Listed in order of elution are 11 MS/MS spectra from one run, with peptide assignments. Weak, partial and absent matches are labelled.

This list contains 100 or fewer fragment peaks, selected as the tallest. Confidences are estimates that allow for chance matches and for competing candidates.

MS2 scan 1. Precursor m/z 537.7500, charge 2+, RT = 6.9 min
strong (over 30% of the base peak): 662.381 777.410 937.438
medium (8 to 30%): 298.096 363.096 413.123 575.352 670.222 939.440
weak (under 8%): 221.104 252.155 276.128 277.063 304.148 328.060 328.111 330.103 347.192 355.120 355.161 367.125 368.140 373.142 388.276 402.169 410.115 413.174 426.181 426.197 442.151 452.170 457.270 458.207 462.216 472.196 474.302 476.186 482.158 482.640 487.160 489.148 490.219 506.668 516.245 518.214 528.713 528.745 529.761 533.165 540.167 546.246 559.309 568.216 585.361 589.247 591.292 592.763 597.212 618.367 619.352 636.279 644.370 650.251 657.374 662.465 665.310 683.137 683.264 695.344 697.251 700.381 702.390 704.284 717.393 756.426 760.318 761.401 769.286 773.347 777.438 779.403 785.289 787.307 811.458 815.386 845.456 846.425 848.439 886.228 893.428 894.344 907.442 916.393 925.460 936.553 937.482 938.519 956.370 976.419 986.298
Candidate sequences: {"HC(+57.02)DSTSVIR": 0.99}
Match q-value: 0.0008
Observed mass: 1073.485 Da
Marked peaks:
  298.096 b(2)
  363.096 internal C(+57.02)DS
  413.123 b(3)
  457.270 y(4)-NH3
  474.302 y(4)
  528.745 precursor-H2O 2+
  575.352 y(5)
  644.370 y(6)-H2O
  662.381 y(6)
  670.222 b(6)-H2O
  769.286 b(7)-H2O
  777.410 y(7)
  787.307 b(7)
  937.438 y(8)

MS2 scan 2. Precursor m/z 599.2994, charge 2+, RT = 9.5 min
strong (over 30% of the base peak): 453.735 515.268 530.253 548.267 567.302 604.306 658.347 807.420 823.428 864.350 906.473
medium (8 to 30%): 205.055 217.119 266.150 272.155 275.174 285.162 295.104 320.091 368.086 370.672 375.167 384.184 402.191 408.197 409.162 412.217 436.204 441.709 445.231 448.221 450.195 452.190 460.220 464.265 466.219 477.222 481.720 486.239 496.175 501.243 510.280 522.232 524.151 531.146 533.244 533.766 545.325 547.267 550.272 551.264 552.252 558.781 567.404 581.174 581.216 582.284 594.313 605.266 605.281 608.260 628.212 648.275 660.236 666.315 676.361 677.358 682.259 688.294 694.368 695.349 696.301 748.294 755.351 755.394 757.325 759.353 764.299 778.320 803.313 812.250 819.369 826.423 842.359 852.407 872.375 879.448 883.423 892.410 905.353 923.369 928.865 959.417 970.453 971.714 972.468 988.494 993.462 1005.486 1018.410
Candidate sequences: {"NLM(+15.99)FKDSAQK": 0.99}
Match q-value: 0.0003
Observed mass: 1196.584 Da
Marked peaks:
  275.174 y(2)
  375.167 b(3)
  412.217 y(7) 2+
  477.222 y(8)-NH3 2+
  522.232 b(4)
  530.253 y(5)-H2O
  533.766 y(9)-NH3 2+
  548.267 y(5)
  567.302 precursor-CH4SO 2+
  658.347 y(6)-H2O
  676.361 y(6)
  823.428 y(7)
  852.407 b(7)
  970.453 y(8)

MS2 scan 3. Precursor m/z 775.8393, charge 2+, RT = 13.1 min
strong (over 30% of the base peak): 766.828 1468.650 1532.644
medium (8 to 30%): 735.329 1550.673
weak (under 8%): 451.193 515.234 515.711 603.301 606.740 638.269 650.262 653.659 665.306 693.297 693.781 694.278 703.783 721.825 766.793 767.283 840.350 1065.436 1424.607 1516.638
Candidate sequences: {"QPIM(+15.99)SHFGGEGC(+57.02)SK": 0.90}
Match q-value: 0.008
Observed mass: 1549.664 Da
Marked peaks:
  451.193 y(4)
  606.740 y(11) 2+
  650.262 b(12)-H2O 2+
  693.297 b(6)-NH3
  693.781 b(13)-H2O 2+
  694.278 y(7)
  766.828 precursor-H2O 2+
  1065.436 y(10)
  1550.673 precursor

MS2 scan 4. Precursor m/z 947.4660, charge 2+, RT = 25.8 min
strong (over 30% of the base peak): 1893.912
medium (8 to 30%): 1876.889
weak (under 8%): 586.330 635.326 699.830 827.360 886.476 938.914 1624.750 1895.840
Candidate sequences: {"VGINNHNSGDSNVPSNLR": 0.60, "anything else": 0.40}
Observed mass: 1892.917 Da
Marked peaks:
  586.330 y(5)
  635.326 b(6)
  886.476 y(8)
  1624.750 y(15)
  1893.912 precursor

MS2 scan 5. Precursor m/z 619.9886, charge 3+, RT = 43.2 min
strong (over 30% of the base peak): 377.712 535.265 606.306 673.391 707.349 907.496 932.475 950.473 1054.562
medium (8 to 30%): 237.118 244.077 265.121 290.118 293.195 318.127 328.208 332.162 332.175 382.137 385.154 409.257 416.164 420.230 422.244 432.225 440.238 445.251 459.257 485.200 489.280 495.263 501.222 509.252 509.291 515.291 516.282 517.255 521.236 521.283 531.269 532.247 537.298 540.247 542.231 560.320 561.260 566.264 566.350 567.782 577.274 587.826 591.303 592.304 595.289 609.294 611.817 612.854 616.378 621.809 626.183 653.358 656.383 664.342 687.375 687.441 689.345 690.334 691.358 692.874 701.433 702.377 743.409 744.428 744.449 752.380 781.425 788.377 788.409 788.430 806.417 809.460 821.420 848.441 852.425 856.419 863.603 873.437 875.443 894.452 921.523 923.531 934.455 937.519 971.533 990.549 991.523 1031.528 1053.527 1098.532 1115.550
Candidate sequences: {"YTYGKPVVGSVTATVC(+57.02)R": 0.90}
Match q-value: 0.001
Observed mass: 1856.944 Da
Marked peaks:
  265.121 b(2)
  318.127 y(2)-NH3
  485.200 b(4)
  517.255 y(4)-H2O
  535.265 y(4)
  595.289 b(5)-H2O
  606.306 y(5)
  653.358 b(13)-H2O 2+
  687.375 y(13) 2+
  689.345 y(6)-H2O
  690.334 y(6)-NH3
  707.349 y(6)
  788.409 y(7)-H2O
  806.417 y(7)
  875.443 y(8)-H2O
  932.475 y(9)-H2O
  950.473 y(9)
  1031.528 y(10)-H2O

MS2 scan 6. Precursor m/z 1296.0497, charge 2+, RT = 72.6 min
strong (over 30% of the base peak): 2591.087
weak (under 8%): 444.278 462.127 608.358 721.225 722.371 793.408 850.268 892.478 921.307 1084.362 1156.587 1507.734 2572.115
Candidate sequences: {"GC(+57.02)DEMQEAYTSYYTVADYPVTK": 0.90}
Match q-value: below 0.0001
Observed mass: 2590.085 Da
Marked peaks:
  444.278 y(4)
  462.127 b(4)
  721.225 b(6)
  722.371 y(6)
  793.408 y(7)
  850.268 b(7)
  892.478 y(8)
  921.307 b(8)
  1084.362 b(9)
  1156.587 y(10)
  1507.734 y(13)
  2591.087 precursor

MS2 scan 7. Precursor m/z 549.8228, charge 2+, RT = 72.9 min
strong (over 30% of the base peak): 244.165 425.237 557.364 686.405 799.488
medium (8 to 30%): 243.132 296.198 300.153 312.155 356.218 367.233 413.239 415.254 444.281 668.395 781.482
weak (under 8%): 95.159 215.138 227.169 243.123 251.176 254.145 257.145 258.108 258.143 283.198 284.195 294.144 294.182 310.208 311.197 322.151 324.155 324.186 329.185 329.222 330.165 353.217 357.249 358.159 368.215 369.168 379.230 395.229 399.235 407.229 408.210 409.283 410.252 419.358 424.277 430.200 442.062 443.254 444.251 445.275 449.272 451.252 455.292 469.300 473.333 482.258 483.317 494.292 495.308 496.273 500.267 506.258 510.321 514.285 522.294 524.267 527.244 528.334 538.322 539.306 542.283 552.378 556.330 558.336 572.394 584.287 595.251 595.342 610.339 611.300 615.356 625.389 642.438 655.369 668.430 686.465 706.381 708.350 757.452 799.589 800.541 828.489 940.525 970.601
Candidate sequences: {"EGLLELSLPK": 0.99}
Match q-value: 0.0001
Observed mass: 1097.631 Da
Marked peaks:
  215.138 internal LE-CO
  243.132 internal LE
  244.165 y(2)
  284.195 internal GLL
  300.153 b(3)
  312.155 internal ELS-H2O
  330.165 internal ELS
  356.218 internal LLE
  357.249 y(3)
  395.229 b(4)-H2O
  413.239 b(4)
  444.281 y(4)
  469.300 internal LLEL
  514.285 a(5)
  524.267 b(5)-H2O
  542.283 b(5)
  557.364 y(5)
  655.369 b(6)
  668.395 y(6)-H2O
  686.405 y(6)
  781.482 y(7)-H2O
  799.488 y(7)

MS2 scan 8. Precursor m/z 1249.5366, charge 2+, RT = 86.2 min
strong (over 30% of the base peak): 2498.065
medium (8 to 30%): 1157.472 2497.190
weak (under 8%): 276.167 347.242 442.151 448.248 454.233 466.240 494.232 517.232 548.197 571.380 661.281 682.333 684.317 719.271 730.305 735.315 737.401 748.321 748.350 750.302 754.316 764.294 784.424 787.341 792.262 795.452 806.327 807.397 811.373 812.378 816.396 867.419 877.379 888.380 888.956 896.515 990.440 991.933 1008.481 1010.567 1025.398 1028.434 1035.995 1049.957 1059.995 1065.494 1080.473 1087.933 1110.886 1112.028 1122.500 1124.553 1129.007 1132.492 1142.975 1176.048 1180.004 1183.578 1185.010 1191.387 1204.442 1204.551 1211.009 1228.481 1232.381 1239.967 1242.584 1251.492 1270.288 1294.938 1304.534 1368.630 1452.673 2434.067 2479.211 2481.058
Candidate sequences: {"VDDAM(+15.99)LSFLDAFEGC(+57.02)PTM(+15.99)YQR": 0.90}
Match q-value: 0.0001
Observed mass: 2497.059 Da
Marked peaks:
  466.240 y(3)
  548.197 b(5)
  661.281 b(6)
  684.317 b(7)-CH4SO
  730.305 b(7)-H2O
  748.321 b(7)
  811.373 y(6)
  877.379 b(8)-H2O
  1008.481 b(9)
  1028.434 y(8)
  1157.472 y(9)
  1304.534 y(10)
  2498.065 precursor

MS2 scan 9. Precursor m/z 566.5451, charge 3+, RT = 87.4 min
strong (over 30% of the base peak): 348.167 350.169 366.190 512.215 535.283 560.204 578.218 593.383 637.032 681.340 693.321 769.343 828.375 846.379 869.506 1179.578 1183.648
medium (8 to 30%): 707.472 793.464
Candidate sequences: {"(+42.01)-GGC(+57.02)KDDSENSPDSC(+57.02)K": 0.60, "anything else": 0.40}
Observed mass: 1696.613 Da
Marked peaks:
  512.215 y(9) 2+
  560.204 b(5)

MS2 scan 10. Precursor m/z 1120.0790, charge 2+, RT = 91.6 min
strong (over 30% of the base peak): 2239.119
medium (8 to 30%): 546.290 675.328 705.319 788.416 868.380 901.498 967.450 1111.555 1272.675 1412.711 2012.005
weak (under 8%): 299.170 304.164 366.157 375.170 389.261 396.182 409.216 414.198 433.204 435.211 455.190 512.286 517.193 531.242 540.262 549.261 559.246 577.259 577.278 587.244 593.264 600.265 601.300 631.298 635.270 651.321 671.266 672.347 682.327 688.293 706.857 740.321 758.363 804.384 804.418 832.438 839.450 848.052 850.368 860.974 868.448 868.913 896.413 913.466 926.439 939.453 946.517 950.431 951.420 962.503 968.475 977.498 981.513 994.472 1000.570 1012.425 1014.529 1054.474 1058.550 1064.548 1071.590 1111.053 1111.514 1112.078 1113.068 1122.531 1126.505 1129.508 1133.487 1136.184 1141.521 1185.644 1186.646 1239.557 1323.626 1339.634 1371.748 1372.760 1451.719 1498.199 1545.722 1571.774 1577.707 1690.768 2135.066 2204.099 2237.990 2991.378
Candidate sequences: {"NLADYQYVSNAVILELEER": 0.90}
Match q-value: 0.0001
Observed mass: 2238.143 Da
Marked peaks:
  299.170 b(3)
  304.164 y(2)
  396.182 b(4)-H2O
  414.198 b(4)
  433.204 y(3)
  455.190 internal YQY
  546.290 y(4)
  559.246 b(5)-H2O
  577.259 b(5)
  675.328 y(5)
  688.293 b(6)-NH3
  705.319 b(6)
  788.416 y(6)
  850.368 b(7)-H2O
  868.380 b(7)
  901.498 y(7)
  913.466 y(15) 2+
  939.453 a(8)
  950.431 b(8)-NH3
  967.450 b(8)
  1000.570 y(8)
  1054.474 b(9)
  1071.590 y(9)
  1111.053 precursor-H2O 2+
  1111.555 precursor-NH3 2+
  1185.644 y(10)
  1186.646 y(10) isotope
  1239.557 b(11)
  1272.675 y(11)
  1371.748 y(12)
  1372.760 y(12) isotope
  1451.719 b(13)
  2012.005 y(17)
  2239.119 precursor

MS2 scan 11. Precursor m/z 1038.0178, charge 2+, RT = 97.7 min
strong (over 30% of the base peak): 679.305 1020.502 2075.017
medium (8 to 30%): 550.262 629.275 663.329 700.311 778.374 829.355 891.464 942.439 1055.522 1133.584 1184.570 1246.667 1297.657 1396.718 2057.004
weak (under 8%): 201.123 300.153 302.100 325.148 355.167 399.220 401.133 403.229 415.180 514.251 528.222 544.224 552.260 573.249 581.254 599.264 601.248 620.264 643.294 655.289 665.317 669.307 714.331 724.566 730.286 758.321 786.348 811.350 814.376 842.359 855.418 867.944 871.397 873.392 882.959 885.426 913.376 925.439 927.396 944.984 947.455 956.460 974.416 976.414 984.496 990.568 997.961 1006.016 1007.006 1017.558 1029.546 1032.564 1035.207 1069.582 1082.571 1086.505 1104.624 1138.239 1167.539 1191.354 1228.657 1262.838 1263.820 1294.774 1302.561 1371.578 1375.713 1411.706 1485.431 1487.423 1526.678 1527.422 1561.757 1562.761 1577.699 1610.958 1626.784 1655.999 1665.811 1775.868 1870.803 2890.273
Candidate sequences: {"DPVC(+57.02)NRVTLELNSGTMLR": 0.90}
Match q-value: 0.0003
Observed mass: 2074.021 Da
Marked peaks:
  778.374 y(7)
  885.426 b(16)-H2O 2+
  891.464 y(8)
  942.439 b(8)
  1020.502 y(9)
  1055.522 b(9)
  1133.584 y(10)
  1167.539 b(10)-NH3
  1184.570 b(10)
  1297.657 b(11)
  1411.706 b(12)
  2075.017 precursor

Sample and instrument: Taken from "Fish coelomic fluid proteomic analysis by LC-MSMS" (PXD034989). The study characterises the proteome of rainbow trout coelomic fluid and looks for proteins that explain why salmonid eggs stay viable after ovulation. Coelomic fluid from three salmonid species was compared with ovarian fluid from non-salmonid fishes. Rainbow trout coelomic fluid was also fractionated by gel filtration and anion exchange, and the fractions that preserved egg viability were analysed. The proteins underwent trypsin digestion. Instrument | timsTOF Pro.